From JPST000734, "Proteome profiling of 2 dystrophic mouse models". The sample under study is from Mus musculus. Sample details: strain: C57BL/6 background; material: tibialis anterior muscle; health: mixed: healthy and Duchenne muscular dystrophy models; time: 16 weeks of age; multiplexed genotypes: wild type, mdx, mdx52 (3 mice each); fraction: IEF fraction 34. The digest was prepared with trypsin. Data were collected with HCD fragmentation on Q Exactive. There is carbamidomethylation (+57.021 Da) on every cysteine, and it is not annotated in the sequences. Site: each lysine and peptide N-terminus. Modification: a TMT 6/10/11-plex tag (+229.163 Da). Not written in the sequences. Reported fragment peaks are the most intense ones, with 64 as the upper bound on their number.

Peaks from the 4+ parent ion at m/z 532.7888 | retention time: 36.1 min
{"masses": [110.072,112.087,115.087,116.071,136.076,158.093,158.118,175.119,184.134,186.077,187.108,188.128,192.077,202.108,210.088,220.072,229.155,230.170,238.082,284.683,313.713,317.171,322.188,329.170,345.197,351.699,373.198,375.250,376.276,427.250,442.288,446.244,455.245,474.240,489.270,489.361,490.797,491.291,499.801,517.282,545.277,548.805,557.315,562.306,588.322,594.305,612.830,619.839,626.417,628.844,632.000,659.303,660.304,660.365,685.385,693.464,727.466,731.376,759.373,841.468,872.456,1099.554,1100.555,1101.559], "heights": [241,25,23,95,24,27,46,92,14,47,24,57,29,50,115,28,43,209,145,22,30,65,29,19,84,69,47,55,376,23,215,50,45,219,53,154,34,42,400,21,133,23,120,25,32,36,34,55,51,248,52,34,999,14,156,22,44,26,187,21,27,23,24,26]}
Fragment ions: 110.07 (immonium H) | 112.09 (immonium R-NH3) | 230.17 (intact tag) | 313.71 (y3++) | 345.20 (b1) | 376.28 (y1) | 442.29 (y5++) | 446.24 (a2) | 474.24 (b2) | 489.36 (y2) | 490.80 (y6-H2O++) | 491.29 (y6-NH3++) | 499.80 (y6++) | 517.28 (a3) | 545.28 (b3) | 548.81 (y7-NH3++) | 557.32 (y7++) | 619.84 (y8-H2O++) | 626.42 (y3) | 628.84 (y8++) | 660.30 (b4) | 685.39 (y9++) | 727.47 (y4) | 731.38 (a5) | 759.37 (b5) | 872.46 (b6)
Best candidate: DEADVLE[+14.0157]DDRTHIK
Assignment confidence: good
Modified residues: methylation on E7
Monoisotopic mass: 2127.1214 Da
Precursor mass error: +2.2 ppm
Intensity explained: 72%
Bond coverage: 13 of 13
Stretches of unproven order: none